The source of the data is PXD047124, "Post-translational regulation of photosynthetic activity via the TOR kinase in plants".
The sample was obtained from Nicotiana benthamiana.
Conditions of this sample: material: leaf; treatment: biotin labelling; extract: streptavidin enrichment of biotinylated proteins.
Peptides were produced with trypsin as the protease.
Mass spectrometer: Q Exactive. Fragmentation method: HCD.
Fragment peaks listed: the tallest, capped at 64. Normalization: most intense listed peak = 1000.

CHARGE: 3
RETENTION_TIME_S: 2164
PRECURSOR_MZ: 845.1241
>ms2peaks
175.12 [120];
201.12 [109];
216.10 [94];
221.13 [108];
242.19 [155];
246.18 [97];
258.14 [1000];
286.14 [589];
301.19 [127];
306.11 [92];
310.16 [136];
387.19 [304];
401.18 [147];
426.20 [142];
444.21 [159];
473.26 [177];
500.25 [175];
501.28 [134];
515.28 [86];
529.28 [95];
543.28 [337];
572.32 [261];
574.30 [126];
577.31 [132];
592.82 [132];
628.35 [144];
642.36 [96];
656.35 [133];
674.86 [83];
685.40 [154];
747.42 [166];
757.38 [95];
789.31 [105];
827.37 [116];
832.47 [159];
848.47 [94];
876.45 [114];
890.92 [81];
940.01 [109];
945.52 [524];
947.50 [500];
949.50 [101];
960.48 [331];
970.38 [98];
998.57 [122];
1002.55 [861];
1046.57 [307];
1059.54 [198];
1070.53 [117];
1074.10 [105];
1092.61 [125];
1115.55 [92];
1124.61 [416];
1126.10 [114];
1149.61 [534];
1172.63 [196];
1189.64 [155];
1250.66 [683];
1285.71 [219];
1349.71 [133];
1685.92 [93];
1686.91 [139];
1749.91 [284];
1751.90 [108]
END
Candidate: [+57.0215]-VETGVLKPGM[+15.9949]VVTFGPTGLTTEVK (50%); or [+57.0215]-VETGVLKP[+15.9949]GMVVTFGPTGLTTEVK (20%)
The site of the modification is ambiguous.
Neutral mass: 2532.350 Da
Annotated peaks (first sequence):
ion	m/z
VT internal	201.12
LK internal	242.19
y2	246.18
a2	258.14
b2	286.14
b3	387.19
PGM[+15.9949]V internal	401.18
b4-H2O	426.20
b4	444.21
y9^2	473.26
PGM[+15.9949]VV internal	500.25
a5	515.28
b5	543.28
y5	577.31
b11^2	592.82
b12^2	642.36
b6	656.35
y7	747.42
y8	848.47
y9	945.52
y10	1002.55
y21^2	1074.10
y22-CH4SO^2	1092.61
y22^2	1124.61
y11	1149.61
y12	1250.66
y13	1349.71
y17	1749.91